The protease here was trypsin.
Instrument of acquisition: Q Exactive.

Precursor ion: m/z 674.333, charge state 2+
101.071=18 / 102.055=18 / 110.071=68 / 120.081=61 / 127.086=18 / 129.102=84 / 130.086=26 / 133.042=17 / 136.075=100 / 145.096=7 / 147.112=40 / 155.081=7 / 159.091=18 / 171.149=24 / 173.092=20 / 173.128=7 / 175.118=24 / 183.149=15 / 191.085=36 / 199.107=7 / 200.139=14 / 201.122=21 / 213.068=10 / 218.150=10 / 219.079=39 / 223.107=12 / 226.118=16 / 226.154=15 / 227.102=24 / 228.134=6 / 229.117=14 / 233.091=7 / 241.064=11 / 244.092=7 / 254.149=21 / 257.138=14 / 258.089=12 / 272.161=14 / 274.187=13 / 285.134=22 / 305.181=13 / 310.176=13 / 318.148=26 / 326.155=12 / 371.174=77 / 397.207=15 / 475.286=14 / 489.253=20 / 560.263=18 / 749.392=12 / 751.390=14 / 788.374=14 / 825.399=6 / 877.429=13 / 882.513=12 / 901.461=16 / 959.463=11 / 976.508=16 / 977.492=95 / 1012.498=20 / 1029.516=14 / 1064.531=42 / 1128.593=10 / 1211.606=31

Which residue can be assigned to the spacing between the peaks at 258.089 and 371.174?
The spacing of 113.085 matches leucine or isoleucine (L/I), whose residue mass is 113.084.

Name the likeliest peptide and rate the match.
C(cam)PIPEFEGISAK
Confidence: 99%

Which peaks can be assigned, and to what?
977.492 is y9, 129.102 is y1-H2O, 371.174 is b3, 120.081 is imm. F, 147.112 is y1, 130.086 is y1-NH3, 201.122 is y2-NH3, 254.149 is internal ISA-H2O, 489.253 is y9++, 102.055 is imm. E, 133.042 is a1, 751.390 is y7, 272.161 is internal ISA, 200.139 is y2-H2O, 475.286 is y5, 305.181 is y3, 258.089 is b2, 218.150 is y2

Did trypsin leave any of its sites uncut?
No, none.

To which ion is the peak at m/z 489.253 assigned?
Peak m/z 489.253 -> y9++: the last 9 residues (PEFEGISAK), charge 2+.

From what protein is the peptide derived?
NOX2 (MEDL_15951, A0A8S3R2D1), residues 260 to 271.